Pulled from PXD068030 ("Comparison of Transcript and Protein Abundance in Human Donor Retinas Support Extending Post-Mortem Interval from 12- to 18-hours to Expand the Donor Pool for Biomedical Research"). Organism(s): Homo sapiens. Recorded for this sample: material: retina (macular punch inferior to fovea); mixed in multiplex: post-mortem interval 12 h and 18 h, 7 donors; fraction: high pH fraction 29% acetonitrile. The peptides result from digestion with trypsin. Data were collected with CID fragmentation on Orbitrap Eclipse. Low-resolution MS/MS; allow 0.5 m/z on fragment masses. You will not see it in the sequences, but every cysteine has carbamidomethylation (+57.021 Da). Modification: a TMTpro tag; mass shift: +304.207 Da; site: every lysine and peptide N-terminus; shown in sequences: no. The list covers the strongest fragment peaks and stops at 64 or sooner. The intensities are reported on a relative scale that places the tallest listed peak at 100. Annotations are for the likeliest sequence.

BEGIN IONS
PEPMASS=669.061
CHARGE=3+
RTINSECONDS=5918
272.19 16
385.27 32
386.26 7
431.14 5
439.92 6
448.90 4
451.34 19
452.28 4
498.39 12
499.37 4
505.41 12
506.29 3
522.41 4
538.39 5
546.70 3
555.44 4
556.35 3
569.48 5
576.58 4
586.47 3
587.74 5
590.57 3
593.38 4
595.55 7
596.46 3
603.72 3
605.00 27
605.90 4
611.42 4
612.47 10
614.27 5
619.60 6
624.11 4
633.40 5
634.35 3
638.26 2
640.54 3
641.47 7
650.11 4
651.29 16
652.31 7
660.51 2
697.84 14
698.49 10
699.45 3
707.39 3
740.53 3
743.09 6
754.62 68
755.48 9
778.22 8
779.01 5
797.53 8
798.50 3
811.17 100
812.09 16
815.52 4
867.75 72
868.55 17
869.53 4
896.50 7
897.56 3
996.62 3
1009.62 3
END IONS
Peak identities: 272.19 y2 | 385.27 y3 | 498.39 y4 | 611.42 y5 | 797.53 y7 | 996.62 y9 | 555.44 y10^2+ | 896.50 b5 | 1009.62 b6 | 605.00 b8^2+ | 697.84 b10^2+ | 754.62 b11^2+ | 811.17 b12^2+ | 867.75 b13^2+ | 593.38 y5-H2O | 505.41 a2 or b6^2+ | 386.26 y3 13C | 499.37 y4 13C | 798.50 y7 13C | 897.56 b5 13C
Peptide call: EVYSILQAEGILLPR
Chance of being right: 0.98
Competing matches: n/a
Modified residues: only the fixed ones
Formula: C86[13C]7H154N20[15N]2O26
Calculated mass: 2004.1580 Da
Intensity explained: 61%
Cleavages seen: 7 of 14
Protein: Inositol hexakisphosphate and diphosphoinositol-pentakisphosphate kinase 2 (PPIP5K2, O43314)
Protein positions: 136-150
Taxon: Homo sapiens